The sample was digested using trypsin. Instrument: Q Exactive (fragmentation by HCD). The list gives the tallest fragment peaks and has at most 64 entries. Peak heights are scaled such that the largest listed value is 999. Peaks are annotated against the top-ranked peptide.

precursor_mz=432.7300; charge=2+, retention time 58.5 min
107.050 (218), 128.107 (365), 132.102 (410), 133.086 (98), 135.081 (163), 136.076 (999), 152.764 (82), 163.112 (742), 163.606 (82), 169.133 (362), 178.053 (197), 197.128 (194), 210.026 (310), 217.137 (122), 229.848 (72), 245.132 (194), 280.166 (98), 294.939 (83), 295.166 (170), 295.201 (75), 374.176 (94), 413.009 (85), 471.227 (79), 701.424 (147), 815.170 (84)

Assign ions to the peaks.
132.102: y1 +L, 295.166: y2 +Y, 245.132: b2 +LM, 374.176: b3 +E, 471.227: b4 +P, 217.137: a2, 136.076: imm(Y)

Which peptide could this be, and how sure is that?
LMEPVYL (very high, 98%)